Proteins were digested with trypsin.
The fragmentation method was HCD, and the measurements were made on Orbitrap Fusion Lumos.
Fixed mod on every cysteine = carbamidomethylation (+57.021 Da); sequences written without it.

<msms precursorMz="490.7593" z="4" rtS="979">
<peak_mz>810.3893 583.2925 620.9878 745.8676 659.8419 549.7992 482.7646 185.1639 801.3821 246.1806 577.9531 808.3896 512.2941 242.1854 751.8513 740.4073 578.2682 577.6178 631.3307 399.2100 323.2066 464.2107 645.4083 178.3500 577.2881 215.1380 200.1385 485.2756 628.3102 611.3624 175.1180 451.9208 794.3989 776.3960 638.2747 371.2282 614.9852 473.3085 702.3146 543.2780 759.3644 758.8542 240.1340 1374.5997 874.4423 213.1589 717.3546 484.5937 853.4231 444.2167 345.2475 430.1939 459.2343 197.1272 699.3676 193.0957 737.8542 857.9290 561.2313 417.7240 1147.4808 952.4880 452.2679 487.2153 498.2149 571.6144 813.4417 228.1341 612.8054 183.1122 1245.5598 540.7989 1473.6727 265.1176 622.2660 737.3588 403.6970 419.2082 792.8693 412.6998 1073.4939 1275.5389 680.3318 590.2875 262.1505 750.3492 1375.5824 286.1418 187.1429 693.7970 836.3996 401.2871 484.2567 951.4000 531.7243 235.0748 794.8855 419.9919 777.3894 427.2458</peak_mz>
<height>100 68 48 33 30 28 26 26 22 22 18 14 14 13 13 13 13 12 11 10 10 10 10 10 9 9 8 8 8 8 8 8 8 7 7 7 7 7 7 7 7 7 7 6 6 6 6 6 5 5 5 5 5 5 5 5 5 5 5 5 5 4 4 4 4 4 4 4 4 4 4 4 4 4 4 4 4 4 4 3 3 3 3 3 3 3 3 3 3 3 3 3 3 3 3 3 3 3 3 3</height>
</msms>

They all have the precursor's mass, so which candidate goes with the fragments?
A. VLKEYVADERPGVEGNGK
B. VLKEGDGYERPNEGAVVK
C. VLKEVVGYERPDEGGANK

B.

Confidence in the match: 0.99
Peak assignments:
- a2, 185.16
- b2, 213.16
- GAV internal, 228.13
- LK internal, 242.19
- y2, 246.18
- y3, 345.25
- LKE internal, 371.23
- KEGD internal, 430.19
- y5, 473.31
- y9++, 485.28
- y10-H2O++, 540.80
- y10++, 549.80
- y16+++, 583.29
- y17+++, 620.99
- y11++, 631.33
- y12++, 659.84
- b7, 699.37
- y13++, 717.35
- y14-NH3++, 737.36
- y14-NH3++ isotope, 737.85
- y14++, 745.87
- y15-H2O++, 801.38
- b15++, 808.39
- y15++, 810.39
- y8, 813.44
- b16++, 857.93
- y16++, 874.44